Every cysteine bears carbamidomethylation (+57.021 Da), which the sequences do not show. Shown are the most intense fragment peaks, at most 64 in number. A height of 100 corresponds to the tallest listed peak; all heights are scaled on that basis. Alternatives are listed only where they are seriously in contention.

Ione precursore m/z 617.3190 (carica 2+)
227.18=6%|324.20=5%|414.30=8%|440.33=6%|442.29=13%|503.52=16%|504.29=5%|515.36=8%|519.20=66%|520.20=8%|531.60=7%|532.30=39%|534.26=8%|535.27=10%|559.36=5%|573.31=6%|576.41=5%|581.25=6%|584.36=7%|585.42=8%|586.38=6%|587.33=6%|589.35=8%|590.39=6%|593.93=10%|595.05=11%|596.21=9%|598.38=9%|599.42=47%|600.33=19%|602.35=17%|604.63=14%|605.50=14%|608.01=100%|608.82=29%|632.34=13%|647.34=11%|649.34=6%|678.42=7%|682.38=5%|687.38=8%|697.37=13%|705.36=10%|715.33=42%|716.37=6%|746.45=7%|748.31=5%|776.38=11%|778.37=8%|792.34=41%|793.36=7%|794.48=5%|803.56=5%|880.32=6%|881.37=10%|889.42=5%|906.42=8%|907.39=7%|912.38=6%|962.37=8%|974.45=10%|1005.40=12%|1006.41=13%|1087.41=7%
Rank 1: GITGLCIPM(ox)QK, confident
Molecular formula: C52H92N14O16S2 | Calculated monoisotopic mass: 1232.6257 Da
Peak labels: a5 = 414.30 | b5 = 442.29 | y4 = 519.20 | y4+i = 520.20 | y9²⁺ = 532.30 | b6-H2O = 584.36 | b6 = 602.35 | precursor-H2O²⁺ = 608.01 | y5 = 632.34 | a7 = 687.38 | b7-H2O = 697.37 | b7 = 715.33 | b7+i = 716.37 | y6 = 792.34 | y6+i = 793.36 | y8 = 962.37 | b10 = 1087.41

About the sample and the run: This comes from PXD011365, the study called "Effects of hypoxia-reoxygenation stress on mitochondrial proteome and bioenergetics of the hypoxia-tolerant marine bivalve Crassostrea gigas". Sampled organism(s): Magallana gigas. Conditions of this sample: material: gill mitochondria; extract: phosphoprotein-enriched mitochondrial proteins. Proteolytic enzyme: trypsin. Fragments were measured at unit resolution, so match them within 0.5 m/z.